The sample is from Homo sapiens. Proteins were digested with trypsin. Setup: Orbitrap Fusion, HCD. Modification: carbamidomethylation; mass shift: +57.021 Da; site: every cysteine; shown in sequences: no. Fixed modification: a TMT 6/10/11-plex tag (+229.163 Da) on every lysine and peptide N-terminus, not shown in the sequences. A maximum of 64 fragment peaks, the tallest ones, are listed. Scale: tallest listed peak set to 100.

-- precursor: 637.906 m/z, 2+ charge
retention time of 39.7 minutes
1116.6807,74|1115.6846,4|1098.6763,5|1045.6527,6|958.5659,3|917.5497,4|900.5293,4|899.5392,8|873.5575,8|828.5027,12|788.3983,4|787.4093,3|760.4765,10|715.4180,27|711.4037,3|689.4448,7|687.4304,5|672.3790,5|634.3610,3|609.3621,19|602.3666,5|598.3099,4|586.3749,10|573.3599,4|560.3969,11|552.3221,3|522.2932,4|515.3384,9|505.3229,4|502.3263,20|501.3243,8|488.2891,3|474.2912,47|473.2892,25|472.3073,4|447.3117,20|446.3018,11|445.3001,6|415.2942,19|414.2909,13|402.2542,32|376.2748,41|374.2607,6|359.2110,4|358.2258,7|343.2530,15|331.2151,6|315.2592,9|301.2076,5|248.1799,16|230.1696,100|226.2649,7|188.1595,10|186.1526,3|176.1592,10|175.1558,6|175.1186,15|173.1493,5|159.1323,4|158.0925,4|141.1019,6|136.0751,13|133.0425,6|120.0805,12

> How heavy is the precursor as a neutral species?
Taking the proton mass 1.00728 off the m/z and then multiplying by 2 gives 1273.797 Da.

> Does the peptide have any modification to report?
No, none to report.

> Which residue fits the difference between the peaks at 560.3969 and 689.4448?
A residue mass of 129.0426, that of glutamate (E), matches the observed gap of 129.0479.

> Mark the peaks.
376.27 -> y1 +K, 447.31 -> y2 +A, 560.40 -> y3 +I, 689.44 -> y4 +E, 873.56 -> y6 +AL, 301.21 -> b1 +A, 402.25 -> b2 +T, 473.29 -> b3 +A, 586.37 -> b4 +L, 715.42 -> b5 +E, 828.50 -> b6 +I, 899.54 -> b7 +A, 374.26 -> a2, 445.30 -> a3, 230.17 -> tag ion

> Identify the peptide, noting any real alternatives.
ATALEIAK - very high, 99%

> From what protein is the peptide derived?
Dehydrogenase/reductase SDR family member 12 (DHRS12, A0PJE2), residues 55 to 62.

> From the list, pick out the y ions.
y1, y2, y3, y4 and y6.

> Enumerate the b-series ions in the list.
b1, b2, b3, b4, b5, b6 and b7.